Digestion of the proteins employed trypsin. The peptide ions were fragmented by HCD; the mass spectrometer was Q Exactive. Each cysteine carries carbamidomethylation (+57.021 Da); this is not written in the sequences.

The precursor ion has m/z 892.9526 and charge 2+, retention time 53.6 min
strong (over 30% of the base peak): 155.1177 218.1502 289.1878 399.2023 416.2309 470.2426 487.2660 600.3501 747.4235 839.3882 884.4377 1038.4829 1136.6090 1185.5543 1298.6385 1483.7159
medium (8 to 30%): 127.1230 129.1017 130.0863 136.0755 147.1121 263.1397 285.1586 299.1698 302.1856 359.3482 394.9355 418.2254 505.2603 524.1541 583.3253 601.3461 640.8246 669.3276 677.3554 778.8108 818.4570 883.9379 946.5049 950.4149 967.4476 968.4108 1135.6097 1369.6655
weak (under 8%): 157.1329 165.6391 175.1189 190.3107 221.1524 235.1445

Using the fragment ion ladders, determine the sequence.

For precursor m/z 892.9526 and charge 2+: neutral mass 1783.891 Da.

y series, read from the C-terminus, beginning at water plus a proton (19.018):
y1 147.1121: +128.0943 = K
y2 218.1502: +71.0381 = A
y3 289.1878: +71.0376 = A
y4 418.2254: +129.0376 = E
y5 505.2603: +87.0349 = S
y(n) 839.3882: +334.1279 = residues left unassigned
y(n) 967.4476: +128.0594 = Q
y(n) 1038.4829: +71.0353 = A
y(n) 1185.5543: +147.0714 = F
y(n) 1298.6385: +113.0842 = L/I
y(n) 1369.6655: +71.0270 = A
y(n) 1483.7159: +114.0504 = N
What is left from the last y ion to MH+: 301.18 = residues left unassigned

b ladder as read from the N-terminus, with a proton (1.007) as the base:
b1 155.1177: +154.1104 = K with the terminal +26.02
b2 302.1856: +147.0679 = F
b3 416.2309: +114.0453 = N
b4 487.2660: +71.0351 = A
b5 600.3501: +113.0841 = L/I
b6 747.4235: +147.0734 = F
b7 818.4570: +71.0335 = A
b8 946.5049: +128.0479 = Q

Sequence with mass gaps: [Delta:H(2)C(2)]-KFNALFAQ[gap 334.1279]SEAAK. Mass does not tell L from I, so L stands for either.

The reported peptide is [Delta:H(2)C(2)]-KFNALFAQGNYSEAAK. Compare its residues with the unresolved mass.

334.1279 = GNY (calculated 334.128)
Peptide mass: 1783.889 Da (calculated).

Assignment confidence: highly likely
Ion assignments: a1 127.12 | y1-H2O 129.10 | y1-NH3 130.09 | Imm-Y 136.08 | y1 147.11 | b1 155.12 | y2 218.15 | b2-NH3 285.16 | y3 289.19 | int NAL 299.17 | b2 302.19 | b3-NH3 399.20 | b3 416.23 | y4 418.23 | b4-NH3 470.24 | b4 487.27 | y5 505.26 | b5-NH3 583.33 | b5 600.35 | b11 2+ 640.82 | b6 747.42 | b7 818.46 | y8 839.39 | p-H2O 2+ 883.94 | p-NH3 2+ 884.44 | b8 946.50 | y9-NH3 950.41 | y9 967.45 | y10 1038.48 | y11 1185.55 | y12 1298.64 | y13 1369.67 | y14 1483.72